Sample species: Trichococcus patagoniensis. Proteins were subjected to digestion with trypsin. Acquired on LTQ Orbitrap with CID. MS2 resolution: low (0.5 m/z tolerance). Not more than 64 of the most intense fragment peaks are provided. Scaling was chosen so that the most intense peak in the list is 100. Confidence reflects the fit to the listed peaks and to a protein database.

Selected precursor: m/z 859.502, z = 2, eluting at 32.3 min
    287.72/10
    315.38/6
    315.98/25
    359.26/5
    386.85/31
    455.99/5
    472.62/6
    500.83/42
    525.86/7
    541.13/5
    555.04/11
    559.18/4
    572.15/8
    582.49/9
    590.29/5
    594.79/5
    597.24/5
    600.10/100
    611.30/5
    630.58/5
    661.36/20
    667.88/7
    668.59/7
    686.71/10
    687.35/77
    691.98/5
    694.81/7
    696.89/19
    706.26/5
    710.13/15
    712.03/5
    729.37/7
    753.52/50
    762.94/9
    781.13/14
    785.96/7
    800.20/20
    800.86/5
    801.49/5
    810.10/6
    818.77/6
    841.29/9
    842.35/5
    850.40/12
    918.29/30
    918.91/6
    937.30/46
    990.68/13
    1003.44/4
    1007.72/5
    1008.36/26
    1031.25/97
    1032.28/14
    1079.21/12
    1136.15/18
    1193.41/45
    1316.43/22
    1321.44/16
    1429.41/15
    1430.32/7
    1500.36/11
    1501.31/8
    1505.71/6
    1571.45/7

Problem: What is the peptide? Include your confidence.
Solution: VIIAGAGGAAHLPGMIAAK
P(correct): 90%

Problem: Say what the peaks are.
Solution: {"y7": 687.35, "y8": 800.20, "y9": 937.30, "y10": 1008.36, "y11": 1079.21, "y13": 1193.41, "y13²⁺": 597.24, "y15": 1321.44, "y15²⁺": 661.36, "y16²⁺": 696.89, "y17": 1505.71, "y17²⁺": 753.52, "b9": 710.13, "b10": 781.13, "b11": 918.29, "b12": 1031.25, "b15": 1316.43, "b16": 1429.41, "y6-H2O": 572.15, "a12": 1003.44, "prec-H2O²⁺": 850.40, "b12 isotope": 1032.28, "b16 isotope": 1430.32}

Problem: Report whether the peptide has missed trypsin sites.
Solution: No.

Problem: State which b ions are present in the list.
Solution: b9, b10, b11, b12, b15 and b16.

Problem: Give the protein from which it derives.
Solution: N5-carboxyaminoimidazole ribonucleotide mutase (purE, A0A2T5IIJ6), residues 60 to 78.

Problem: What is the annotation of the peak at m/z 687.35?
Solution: m/z 687.35 represents y7, namely the last 7 residues (PGMIAAK), charge 1+.